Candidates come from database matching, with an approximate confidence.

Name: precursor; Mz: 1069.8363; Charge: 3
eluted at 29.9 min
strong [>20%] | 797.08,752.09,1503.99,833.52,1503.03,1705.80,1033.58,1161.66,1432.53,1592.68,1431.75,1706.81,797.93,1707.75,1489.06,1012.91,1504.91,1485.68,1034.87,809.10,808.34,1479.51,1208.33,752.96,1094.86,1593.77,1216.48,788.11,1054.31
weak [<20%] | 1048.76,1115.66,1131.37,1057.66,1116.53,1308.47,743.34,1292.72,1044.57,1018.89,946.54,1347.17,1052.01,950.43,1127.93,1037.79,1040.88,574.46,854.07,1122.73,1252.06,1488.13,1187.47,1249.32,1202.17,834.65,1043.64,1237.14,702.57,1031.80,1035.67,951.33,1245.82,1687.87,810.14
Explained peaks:
ion	m/z
y5	574.46
y6	702.57
y7	833.52
y8	946.54
y9	1033.58
y10	1161.66
y11	1292.72
y13++	752.09
y19++	1043.64
b9	950.43
b13	1308.47
b15	1479.51
b16	1592.68
b16++	797.08
b17	1705.80
b16-H2O++	788.11
b22-H2O++	1122.73
y13 or y28++	1503.03
y7 13C	834.65
b16 13C	1593.77
b17 13C	1706.81
Best match: AMEGLGM[Oxidation]DEGDGEGNILPIMQSIMQNLLSK
Reliability: 0.50
Other contenders: AM[Oxidation]EGLGMDEGDGEGNILPIMQSIMQNLLSK (prob. 0.40)
Localization is not certain.
From protein: Peroxisomal biogenesis factor 19 (PEX19, P40855) | Residues: 156-185 | Protein's organism: Homo sapiens

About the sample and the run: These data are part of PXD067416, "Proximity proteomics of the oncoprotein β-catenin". The specimen is from Homo sapiens. Conditions of this sample: strain: HEK293T; material: cells, streptavidin pull-down of biotinylated proteins; treatment: biotin; dose: 50 µM biotin; time: 18 h biotin labelling; medium: DMEM with 10% fetal bovine serum. The enzyme used for digestion was trypsin. Acquisition: CID on LTQ Orbitrap Velos. Fragment tolerance: 0.5 m/z.